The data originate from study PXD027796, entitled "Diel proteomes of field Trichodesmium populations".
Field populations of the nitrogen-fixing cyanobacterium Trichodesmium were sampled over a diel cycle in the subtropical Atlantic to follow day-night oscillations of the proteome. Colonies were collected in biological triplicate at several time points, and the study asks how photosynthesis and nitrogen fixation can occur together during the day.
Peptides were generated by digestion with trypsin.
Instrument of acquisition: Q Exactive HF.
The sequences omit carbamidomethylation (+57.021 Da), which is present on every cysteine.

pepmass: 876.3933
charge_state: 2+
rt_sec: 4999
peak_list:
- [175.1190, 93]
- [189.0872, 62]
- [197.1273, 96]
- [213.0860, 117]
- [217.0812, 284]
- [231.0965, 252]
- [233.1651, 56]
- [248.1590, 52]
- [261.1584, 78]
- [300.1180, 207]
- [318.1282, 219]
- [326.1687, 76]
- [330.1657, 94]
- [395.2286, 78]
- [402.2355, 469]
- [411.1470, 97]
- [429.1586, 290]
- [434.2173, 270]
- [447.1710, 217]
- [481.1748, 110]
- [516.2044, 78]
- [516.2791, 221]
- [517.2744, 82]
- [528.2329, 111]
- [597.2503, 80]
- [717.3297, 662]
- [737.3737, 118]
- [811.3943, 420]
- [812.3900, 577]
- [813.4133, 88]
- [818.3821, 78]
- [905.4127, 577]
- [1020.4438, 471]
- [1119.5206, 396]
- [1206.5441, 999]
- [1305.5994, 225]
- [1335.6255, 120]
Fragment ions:
175.1190: y_1+
189.0872: a_2+
213.0860: internal ET-H2O
217.0812: b_2+
231.0965: internal ET
300.1180: b_3-H2O+
318.1282: b_3+
330.1657: internal TEV
429.1586: b_4-H2O+
434.2173: y_3+
447.1710: b_4+
528.2329: b_5-H2O+
717.3297: y_6+
818.3821: y_7+
905.4127: y_8+
1020.4438: y_9+
1119.5206: y_10+
1206.5441: y_11+
1305.5994: y_12+
Best match: SETEVSVDSTPADCVR
Conf.: 0.99
Other possibilities: none
Monoisotopic mass: 1750.7680 Da | Intensity explained: 66% | Neutral mass: 1750.772 Da | Residues whose order the peaks leave open: S1-E2, P11-D13, C14-V15